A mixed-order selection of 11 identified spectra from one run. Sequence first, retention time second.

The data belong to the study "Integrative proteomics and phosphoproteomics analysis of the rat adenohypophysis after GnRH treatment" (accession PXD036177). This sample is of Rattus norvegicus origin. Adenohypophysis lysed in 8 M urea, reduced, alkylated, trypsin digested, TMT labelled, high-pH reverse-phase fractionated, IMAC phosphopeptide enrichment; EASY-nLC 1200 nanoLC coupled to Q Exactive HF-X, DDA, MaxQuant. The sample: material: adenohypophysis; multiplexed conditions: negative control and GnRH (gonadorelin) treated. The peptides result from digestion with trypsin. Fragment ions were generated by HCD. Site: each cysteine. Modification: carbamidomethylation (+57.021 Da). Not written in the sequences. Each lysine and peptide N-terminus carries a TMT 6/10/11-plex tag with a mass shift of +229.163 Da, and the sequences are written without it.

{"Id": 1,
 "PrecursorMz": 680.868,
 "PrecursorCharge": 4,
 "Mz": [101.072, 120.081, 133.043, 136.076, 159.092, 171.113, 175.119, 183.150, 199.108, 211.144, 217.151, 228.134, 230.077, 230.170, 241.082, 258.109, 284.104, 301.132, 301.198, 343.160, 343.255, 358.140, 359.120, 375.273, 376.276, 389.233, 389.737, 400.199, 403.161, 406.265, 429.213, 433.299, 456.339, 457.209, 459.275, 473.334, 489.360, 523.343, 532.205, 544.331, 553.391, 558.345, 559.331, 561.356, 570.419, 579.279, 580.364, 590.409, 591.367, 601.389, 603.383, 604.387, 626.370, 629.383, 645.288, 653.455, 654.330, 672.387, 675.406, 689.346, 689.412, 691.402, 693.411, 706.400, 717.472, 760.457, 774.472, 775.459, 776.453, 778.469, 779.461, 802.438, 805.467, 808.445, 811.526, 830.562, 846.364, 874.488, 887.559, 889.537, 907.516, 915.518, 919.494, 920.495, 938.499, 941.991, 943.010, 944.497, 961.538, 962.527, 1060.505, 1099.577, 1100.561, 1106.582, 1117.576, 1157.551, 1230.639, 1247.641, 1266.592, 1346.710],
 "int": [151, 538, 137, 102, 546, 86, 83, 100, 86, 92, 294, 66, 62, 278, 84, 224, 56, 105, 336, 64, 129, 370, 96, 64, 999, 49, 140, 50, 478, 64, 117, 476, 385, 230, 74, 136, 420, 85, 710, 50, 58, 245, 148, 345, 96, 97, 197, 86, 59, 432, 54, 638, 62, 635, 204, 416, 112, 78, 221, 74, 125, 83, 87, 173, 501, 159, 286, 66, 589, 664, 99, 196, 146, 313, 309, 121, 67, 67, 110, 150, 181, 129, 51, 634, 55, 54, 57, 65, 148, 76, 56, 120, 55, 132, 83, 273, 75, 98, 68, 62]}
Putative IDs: {"GATVAFLNDEVWNLSNAQQGK": 0.99}
Annotation: 101.072 [immonium Q], 120.081 [immonium F], 159.092 [immonium W], 217.151 [y2++], 230.170 [whole tag], 343.160 [int LND], 359.120 [int NDE], 376.276 [y1], 400.199 [int VWN], 429.213 [int NLSN], 433.299 [y2], 459.275 [b3], 544.331 [y3-NH3], 558.345 [b4], 561.356 [y3], 601.389 [a5], 629.383 [b5], 672.387 [y4-NH3], 689.412 [y4], 760.457 [y5], 776.453 [b6], 874.488 [y6], 889.537 [b7], 944.497 [y7-NH3], 961.538 [y7], 1230.639 [b10-NH3], 1247.641 [b10], 1346.710 [b11]
Elution time: 49.9 minutes

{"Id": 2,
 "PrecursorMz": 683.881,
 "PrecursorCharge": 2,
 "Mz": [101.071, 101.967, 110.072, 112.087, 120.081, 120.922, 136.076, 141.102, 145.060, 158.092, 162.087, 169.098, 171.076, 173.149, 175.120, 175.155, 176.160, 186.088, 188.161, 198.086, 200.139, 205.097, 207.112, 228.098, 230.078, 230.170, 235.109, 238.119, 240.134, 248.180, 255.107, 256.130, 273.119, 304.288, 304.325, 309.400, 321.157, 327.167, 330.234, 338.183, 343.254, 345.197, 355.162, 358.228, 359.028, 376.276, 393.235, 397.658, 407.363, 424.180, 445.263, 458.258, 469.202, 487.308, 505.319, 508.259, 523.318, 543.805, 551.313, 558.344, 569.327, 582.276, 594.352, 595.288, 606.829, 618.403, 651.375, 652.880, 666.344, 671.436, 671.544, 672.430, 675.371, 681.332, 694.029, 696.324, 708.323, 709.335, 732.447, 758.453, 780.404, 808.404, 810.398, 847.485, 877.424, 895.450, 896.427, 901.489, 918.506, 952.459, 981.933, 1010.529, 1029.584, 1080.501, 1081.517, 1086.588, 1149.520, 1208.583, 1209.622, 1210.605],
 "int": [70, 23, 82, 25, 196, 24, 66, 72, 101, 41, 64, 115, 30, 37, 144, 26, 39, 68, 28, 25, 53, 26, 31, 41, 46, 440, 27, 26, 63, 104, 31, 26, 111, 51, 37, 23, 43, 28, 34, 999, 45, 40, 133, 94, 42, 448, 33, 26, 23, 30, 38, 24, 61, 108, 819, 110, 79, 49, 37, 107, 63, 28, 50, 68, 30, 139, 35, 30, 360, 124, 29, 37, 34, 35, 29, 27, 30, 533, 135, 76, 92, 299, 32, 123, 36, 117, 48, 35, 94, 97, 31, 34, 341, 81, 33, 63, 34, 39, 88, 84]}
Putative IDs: {"QSLISVGDYR": 0.98}
Annotation: 101.071 [immonium Q], 112.087 [immonium R-NH3], 136.076 [immonium Y], 158.092 [y1-NH3], 175.120 [y1], 230.170 [whole tag], 321.157 [y2-NH3], 330.234 [a1], 338.183 [y2], 358.228 [b1], 445.263 [b2], 558.344 [b3], 671.436 [b4], 675.371 [precursor-NH3++], 696.324 [y6], 758.453 [b5], 1029.584 [b8]
Another precursor seems to contribute: YDSNVSGQSSFGTSPAADNIEK/4 at m/z 683.84, with 376.276 [y1], 505.319 [y2], 508.259 [b2], 618.403 [y3], 709.335 [b4], 732.447 [y4], 808.404 [b5], 918.506 [y6], 952.459 [b7]
Elution time: 35.3 minutes

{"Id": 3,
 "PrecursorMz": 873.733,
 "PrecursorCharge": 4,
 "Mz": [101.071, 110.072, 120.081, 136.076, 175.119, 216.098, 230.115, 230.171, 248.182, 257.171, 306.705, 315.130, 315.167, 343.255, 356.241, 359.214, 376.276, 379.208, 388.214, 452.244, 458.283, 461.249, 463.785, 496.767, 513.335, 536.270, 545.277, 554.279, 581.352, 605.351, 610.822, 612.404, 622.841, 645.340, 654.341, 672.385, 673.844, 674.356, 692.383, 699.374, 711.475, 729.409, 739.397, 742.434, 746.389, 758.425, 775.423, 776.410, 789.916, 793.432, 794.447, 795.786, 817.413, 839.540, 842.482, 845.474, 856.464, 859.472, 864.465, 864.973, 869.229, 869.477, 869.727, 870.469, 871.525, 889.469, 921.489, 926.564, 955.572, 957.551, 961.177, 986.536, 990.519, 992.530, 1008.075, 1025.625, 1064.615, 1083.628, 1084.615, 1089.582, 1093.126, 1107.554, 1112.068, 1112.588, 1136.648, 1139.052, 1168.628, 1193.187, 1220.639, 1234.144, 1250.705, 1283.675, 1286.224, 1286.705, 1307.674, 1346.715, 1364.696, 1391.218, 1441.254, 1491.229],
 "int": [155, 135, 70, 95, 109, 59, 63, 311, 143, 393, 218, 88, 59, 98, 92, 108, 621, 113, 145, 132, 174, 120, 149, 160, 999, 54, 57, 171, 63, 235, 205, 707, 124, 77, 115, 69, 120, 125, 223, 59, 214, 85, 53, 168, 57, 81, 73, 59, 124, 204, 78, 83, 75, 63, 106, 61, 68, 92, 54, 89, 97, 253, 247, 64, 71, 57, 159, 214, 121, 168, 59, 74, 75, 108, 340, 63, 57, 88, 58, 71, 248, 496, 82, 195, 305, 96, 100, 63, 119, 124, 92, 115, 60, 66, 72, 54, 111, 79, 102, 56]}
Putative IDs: {"EVFSTQADLSGITGDKDLMVSQVVHK": 0.99}
Annotation: 101.071 [immonium Q], 110.072 [immonium H], 120.081 [immonium F], 216.098 [int SQ], 230.115 [int TQ], 230.171 [whole tag], 257.171 [y2++], 306.705 [y3++], 315.130 [int QAD], 315.167 [int VSQ], 356.241 [y4++], 359.214 [b1], 376.276 [y1], 458.283 [b2], 463.785 [y6++], 513.335 [y2], 581.352 [y11+++], 605.351 [b3], 612.404 [y3], 645.340 [int GDKD], 672.385 [y14+++], 692.383 [b4], 711.475 [y4], 775.423 [b5-H2O], 793.432 [b5], 795.786 [y18+++], 839.540 [y5], 869.229 [precursor-H2O++++], 869.477 [precursor-NH3++++], 869.727 [precursor-NH3++++ isotope], 871.525 [y11++], 921.489 [b6], 926.564 [y6], 957.551 [y13++], 992.530 [b7], 1008.075 [y14++], 1025.625 [y7], 1064.615 [y15++], 1084.615 [y16-NH3++], 1093.126 [y16++], 1107.554 [b8], 1136.648 [y17++], 1168.628 [b18++], 1193.187 [y18++], 1220.639 [b9], 1234.144 [b19++], 1250.705 [y19++], 1283.675 [b20++], 1286.224 [y20++], 1307.674 [b10], 1364.696 [b11], 1391.218 [b22++]
Elution time: 47.7 minutes

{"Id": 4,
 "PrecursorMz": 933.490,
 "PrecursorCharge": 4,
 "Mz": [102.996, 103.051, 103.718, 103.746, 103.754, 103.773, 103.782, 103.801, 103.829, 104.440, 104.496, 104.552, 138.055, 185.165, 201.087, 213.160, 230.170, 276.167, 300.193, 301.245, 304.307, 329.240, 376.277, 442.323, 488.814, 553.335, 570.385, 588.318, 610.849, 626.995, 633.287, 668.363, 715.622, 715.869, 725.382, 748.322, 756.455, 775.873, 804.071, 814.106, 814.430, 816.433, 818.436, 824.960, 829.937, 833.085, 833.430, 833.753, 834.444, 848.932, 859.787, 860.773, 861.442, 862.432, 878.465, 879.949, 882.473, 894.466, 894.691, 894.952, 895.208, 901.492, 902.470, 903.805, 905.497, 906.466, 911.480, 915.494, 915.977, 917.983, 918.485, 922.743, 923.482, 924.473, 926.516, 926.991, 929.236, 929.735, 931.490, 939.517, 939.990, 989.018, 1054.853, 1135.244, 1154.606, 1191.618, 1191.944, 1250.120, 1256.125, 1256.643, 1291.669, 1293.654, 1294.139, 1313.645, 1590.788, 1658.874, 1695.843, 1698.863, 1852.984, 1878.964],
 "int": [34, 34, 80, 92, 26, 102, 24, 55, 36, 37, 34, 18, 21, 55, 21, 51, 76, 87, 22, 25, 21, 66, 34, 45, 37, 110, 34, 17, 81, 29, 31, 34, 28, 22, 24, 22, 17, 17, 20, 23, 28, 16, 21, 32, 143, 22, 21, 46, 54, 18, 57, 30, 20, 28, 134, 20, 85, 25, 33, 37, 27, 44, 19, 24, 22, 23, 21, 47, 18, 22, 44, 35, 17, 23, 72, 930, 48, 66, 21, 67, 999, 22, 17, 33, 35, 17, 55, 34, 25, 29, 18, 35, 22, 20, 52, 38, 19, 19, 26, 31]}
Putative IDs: {"VIQWCTHHKDDPPPPEDDENKEK": 0.99}
Annotation: 230.170 [whole tag], 301.245 [a1], 329.240 [b1], 376.277 [y1], 442.323 [b2], 488.814 [y4++], 553.335 [y5++], 570.385 [b3], 588.318 [int KDD], 610.849 [y6++], 626.995 [b11+++], 633.287 [int PPPPED], 668.363 [y7++], 725.382 [int HKDD], 756.455 [b4], 814.106 [y15+++], 824.960 [b9++], 829.937 [y10++], 859.787 [y16+++], 878.465 [y11++], 882.473 [b10++], 917.983 [y12-H2O++], 918.485 [y12-NH3++], 926.991 [y12++], 929.236 [precursor-NH3++++], 939.990 [b11++], 1154.606 [b7], 1256.125 [b17++], 1291.669 [b8], 1313.645 [b18++], 1658.874 [y10], 1852.984 [y12], 1878.964 [b11]
Elution time: 27.2 minutes

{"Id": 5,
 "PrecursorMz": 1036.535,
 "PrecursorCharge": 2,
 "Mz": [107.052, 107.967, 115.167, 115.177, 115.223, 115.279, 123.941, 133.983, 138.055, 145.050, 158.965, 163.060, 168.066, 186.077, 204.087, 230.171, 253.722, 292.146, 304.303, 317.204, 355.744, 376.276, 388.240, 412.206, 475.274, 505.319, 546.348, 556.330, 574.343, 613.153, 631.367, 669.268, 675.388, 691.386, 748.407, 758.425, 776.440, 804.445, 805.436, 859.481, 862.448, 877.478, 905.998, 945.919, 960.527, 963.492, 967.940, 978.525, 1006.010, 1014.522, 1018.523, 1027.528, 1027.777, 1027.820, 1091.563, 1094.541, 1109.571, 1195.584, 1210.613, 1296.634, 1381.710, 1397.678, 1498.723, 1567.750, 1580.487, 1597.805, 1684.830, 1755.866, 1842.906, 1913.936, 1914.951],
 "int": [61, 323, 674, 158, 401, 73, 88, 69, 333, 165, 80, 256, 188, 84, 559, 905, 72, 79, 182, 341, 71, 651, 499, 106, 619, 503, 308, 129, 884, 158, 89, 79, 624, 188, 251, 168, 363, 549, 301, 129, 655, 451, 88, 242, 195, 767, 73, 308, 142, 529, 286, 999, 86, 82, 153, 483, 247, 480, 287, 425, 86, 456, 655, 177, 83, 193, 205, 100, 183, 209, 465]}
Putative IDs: {"SASVTTTTMTGGGGEEK": 0.99}
Annotation: 230.171 [whole tag], 317.204 [b1], 376.276 [y1], 388.240 [b2], 475.274 [b3], 505.319 [y2], 546.348 [a4], 556.330 [b4-H2O], 574.343 [b4], 675.388 [b5], 691.386 [y4], 748.407 [y5], 758.425 [b6-H2O], 776.440 [b6], 805.436 [y6], 859.481 [b7-H2O], 862.448 [y7], 877.478 [b7], 960.527 [b8-H2O], 963.492 [y8], 978.525 [b8], 1027.528 [precursor-H2O++], 1091.563 [b9-H2O], 1094.541 [y9], 1109.571 [b9], 1195.584 [y10], 1210.613 [b10], 1296.634 [y11], 1381.710 [b13], 1397.678 [y12], 1498.723 [y13], 1567.750 [b15], 1597.805 [y14], 1684.830 [y15], 1755.866 [y16]
Elution time: 24.9 minutes

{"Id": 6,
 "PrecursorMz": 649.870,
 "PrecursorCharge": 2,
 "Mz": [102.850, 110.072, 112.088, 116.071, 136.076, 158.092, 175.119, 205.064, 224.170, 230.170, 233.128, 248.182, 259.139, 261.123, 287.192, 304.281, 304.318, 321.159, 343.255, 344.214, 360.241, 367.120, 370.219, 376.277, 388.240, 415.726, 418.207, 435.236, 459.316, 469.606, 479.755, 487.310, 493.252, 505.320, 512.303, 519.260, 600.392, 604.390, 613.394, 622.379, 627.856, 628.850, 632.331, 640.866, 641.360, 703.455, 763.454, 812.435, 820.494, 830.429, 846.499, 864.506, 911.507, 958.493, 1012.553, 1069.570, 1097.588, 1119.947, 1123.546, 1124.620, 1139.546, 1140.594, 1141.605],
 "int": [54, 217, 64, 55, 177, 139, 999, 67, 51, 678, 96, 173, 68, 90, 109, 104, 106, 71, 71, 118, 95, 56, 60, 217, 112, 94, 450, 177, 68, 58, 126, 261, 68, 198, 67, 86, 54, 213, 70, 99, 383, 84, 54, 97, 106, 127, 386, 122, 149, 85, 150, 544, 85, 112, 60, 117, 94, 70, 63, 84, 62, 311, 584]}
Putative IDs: {"GTVYLTPYR": 0.99}
Annotation: 112.088 [immonium R-NH3], 136.076 [immonium Y], 158.092 [y1-NH3], 175.119 [y1], 230.170 [whole tag], 233.128 [int PY-CO], 261.123 [int PY], 287.192 [b1], 321.159 [y2-NH3], 360.241 [a2], 388.240 [b2], 418.207 [y3-NH3], 435.236 [y3], 459.316 [a3], 487.310 [b3], 519.260 [y4-NH3], 640.866 [precursor-H2O++], 641.360 [precursor-NH3++], 763.454 [b5], 812.435 [y6], 846.499 [b6-H2O], 864.506 [b6], 911.507 [y7], 1012.553 [y8], 1124.620 [b8]
Elution time: 32.9 minutes

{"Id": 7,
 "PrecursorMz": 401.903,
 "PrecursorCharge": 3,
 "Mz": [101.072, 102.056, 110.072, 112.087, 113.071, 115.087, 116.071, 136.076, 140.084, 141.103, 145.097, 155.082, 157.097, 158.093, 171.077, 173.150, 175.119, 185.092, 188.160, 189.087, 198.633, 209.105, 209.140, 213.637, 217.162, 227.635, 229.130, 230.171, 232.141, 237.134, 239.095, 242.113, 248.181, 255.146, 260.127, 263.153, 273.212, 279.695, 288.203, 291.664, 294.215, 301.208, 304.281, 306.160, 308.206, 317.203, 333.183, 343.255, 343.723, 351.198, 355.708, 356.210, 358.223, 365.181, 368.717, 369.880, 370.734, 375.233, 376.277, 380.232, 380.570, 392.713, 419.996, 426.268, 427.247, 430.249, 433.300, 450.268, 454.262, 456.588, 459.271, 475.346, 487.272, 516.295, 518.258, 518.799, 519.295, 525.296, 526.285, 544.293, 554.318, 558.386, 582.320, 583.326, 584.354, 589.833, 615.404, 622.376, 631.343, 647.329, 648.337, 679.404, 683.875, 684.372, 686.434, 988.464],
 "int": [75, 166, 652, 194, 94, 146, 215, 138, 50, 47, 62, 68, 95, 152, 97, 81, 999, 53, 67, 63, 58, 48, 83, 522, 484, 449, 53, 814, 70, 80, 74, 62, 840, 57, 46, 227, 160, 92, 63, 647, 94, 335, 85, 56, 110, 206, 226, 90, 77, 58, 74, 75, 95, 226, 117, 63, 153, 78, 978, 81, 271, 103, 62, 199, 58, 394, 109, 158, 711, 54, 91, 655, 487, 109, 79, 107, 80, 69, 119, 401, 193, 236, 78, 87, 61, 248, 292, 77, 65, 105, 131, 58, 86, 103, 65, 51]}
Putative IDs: {"SHAGM[+15.9949]VK": 0.99}
Annotation: 110.072 [immonium H], 227.635 [b2++], 230.171 [whole tag], 263.153 [b3++], 291.664 [b4++], 317.203 [b1], 365.181 [b5++], 376.277 [y1], 380.570 [precursor-CH4SO+++], 426.268 [a2], 454.262 [b2], 475.346 [y2], 525.296 [b3], 558.386 [y3-CH4SO], 582.320 [b4], 615.404 [y4-CH4SO], 622.376 [y3], 679.404 [y4]
Elution time: 9.1 minutes

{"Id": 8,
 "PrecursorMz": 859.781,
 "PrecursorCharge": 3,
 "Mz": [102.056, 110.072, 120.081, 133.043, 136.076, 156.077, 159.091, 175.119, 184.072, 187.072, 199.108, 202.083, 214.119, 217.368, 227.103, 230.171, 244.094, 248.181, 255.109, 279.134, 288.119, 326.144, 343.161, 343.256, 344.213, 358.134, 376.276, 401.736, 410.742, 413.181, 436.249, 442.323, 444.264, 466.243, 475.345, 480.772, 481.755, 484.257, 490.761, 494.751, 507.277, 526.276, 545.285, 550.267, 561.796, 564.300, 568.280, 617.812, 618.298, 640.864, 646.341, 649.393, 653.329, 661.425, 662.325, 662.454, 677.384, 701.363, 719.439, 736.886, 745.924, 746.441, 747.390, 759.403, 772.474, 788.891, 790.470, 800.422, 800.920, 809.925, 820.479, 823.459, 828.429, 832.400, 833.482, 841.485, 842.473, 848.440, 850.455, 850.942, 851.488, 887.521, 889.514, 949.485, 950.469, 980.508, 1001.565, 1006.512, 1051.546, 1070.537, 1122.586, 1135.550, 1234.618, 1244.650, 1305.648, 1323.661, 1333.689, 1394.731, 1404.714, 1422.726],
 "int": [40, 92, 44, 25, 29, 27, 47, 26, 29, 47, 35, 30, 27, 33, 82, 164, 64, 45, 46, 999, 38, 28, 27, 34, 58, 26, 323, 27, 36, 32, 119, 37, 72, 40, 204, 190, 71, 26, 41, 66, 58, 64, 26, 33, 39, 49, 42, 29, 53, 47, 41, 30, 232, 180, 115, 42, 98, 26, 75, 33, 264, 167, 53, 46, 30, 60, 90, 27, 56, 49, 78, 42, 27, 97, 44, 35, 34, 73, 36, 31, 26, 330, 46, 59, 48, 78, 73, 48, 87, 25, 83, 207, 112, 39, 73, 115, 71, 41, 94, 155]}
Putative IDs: {"EWTTTTGEVVNENPEWVK": 0.99}
Annotation: 102.056 [immonium E], 159.091 [immonium W], 230.171 [whole tag], 288.119 [int TGE], 343.161 [int VNE], 358.134 [int NEN], 376.276 [y1], 413.181 [int PEW], 444.264 [y5++], 475.345 [y2], 646.341 [b3], 661.425 [y3], 747.390 [b4], 790.470 [y4], 848.440 [b5], 887.521 [y5], 949.485 [b6], 1001.565 [y6], 1006.512 [b7], 1135.550 [b8], 1234.618 [b9], 1244.650 [y8], 1333.689 [b10]
Elution time: 45.5 minutes

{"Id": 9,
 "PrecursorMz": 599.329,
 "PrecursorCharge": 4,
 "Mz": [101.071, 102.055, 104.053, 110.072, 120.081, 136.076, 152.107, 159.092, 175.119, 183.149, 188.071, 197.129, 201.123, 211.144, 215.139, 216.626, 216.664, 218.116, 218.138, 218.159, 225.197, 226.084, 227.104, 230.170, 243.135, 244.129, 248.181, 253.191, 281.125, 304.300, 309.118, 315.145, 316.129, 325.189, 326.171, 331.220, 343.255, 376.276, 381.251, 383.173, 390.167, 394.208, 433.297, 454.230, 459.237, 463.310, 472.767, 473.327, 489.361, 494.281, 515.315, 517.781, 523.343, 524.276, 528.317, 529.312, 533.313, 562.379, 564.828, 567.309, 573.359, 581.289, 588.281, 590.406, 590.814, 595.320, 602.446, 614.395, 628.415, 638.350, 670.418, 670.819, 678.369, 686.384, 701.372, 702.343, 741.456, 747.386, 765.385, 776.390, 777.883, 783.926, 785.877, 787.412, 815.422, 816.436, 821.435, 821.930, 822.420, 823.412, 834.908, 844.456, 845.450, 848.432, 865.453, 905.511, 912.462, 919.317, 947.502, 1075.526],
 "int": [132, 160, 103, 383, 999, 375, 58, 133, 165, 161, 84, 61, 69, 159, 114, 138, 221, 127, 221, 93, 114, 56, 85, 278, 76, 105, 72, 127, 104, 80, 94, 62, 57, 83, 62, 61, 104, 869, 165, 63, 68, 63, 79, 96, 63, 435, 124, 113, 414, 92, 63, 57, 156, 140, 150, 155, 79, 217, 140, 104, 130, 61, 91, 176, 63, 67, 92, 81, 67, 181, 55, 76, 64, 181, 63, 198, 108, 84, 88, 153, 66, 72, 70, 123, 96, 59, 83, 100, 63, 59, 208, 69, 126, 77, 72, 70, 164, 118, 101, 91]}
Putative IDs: {"TYPSSFYLEEISSVVSK": 0.99}
Annotation: 102.055 [immonium E], 120.081 [immonium F], 136.076 [immonium Y], 230.170 [whole tag], 331.220 [b1], 376.276 [y1], 463.310 [y2], 494.281 [b2], 562.379 [y3], 595.320 [y9-NH3++], 678.369 [b4], 747.386 [b5-H2O], 765.385 [b5], 912.462 [b6], 1075.526 [b7]
Elution time: 52.4 minutes

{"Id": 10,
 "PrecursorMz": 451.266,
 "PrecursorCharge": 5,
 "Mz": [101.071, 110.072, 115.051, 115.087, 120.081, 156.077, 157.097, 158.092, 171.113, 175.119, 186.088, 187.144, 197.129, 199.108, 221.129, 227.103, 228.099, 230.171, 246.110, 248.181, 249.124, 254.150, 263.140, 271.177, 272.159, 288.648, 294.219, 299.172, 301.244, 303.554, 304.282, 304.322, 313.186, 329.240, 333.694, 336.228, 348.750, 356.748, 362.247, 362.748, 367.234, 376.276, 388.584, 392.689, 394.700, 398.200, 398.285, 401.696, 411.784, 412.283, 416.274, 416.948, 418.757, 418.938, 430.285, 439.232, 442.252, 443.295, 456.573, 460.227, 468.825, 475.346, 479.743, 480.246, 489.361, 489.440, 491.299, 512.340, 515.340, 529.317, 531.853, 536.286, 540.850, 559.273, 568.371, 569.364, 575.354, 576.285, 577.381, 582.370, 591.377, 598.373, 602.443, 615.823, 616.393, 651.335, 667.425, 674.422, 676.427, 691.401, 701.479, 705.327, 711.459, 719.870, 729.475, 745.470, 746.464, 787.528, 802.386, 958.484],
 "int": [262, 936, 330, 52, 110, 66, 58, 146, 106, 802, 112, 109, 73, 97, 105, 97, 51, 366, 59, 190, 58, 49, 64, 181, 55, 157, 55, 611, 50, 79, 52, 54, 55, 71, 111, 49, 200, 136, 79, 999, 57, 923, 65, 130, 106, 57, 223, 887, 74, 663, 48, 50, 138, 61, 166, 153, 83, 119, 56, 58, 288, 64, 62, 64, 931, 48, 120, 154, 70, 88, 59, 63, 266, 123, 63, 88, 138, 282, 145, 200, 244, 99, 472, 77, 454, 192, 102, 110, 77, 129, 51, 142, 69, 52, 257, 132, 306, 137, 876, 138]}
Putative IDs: {"KHVLSGTLGVPEHTYR": 0.99}
Annotation: 110.072 [immonium H], 157.097 [int GV], 158.092 [y1-NH3], 171.113 [int LG], 175.119 [y1], 197.129 [int VP], 199.108 [int PE-CO], 227.103 [int PE], 228.099 [int SGT-H2O], 230.171 [whole tag], 246.110 [int SGT], 254.150 [int GVP], 272.159 [int GTL], 288.648 [y4++], 294.219 [b1++], 362.748 [b2++], 367.234 [int LGVP], 392.689 [y6-H2O++], 401.696 [y6++], 412.283 [b3++], 439.232 [y3], 468.825 [b4++], 479.743 [y8++], 480.246 [y8++ isotope], 512.340 [b5++], 531.853 [b6-H2O++], 536.286 [y9++], 540.850 [b6++], 576.285 [y4], 582.370 [b7-H2O++], 591.377 [b7++], 667.425 [b9-H2O++], 676.427 [b9++], 705.327 [y5], 802.386 [y6], 958.484 [y8]
Elution time: 25.5 minutes

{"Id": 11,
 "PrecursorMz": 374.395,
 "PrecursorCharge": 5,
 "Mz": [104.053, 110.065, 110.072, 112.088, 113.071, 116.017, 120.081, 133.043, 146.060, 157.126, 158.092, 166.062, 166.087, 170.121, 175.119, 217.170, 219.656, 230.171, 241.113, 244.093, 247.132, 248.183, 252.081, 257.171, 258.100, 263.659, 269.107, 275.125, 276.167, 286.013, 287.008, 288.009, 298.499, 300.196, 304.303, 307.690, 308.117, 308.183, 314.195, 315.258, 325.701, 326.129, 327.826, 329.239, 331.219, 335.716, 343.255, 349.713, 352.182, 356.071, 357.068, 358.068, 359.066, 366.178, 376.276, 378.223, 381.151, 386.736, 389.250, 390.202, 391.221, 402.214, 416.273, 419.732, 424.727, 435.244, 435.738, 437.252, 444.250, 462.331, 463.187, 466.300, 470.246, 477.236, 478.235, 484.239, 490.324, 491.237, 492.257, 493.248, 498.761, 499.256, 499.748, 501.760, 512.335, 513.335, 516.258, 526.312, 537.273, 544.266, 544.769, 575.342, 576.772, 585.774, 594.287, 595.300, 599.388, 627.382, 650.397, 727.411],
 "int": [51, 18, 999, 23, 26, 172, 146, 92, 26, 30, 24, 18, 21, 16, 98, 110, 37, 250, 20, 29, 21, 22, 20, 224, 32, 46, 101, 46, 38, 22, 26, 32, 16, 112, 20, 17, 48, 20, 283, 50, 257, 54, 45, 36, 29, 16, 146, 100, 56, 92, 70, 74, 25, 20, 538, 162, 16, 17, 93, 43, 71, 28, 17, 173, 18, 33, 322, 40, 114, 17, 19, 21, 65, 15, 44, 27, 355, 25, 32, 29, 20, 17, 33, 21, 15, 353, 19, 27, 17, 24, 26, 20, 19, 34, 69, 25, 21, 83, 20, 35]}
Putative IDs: {"IFHAGDCGMHHK": 0.99}
Annotation: 104.053 [immonium M], 110.072 [immonium H], 120.081 [immonium F], 133.043 [immonium C(cam)], 230.171 [whole tag], 241.113 [int MH-CO], 244.093 [int AGD], 247.132 [int HH-CO], 257.171 [y2++], 269.107 [int MH], 275.125 [int HH], 314.195 [b3++], 315.258 [a1], 325.701 [y3++], 326.129 [int GMH], 343.255 [b1], 349.713 [b4++], 376.276 [y1], 378.223 [b5++], 381.151 [int HAGD], 391.221 [y4++], 419.732 [y5++], 435.738 [b6++], 462.331 [a2], 463.187 [int GMHH], 490.324 [b2], 491.237 [y6-NH3++], 499.748 [y6++], 513.335 [y2], 544.266 [b8++], 544.769 [b8++ isotope], 576.772 [y8-H2O++], 585.774 [y8++], 599.388 [a3], 627.382 [b3], 650.397 [y3]
Elution time: 18.9 minutes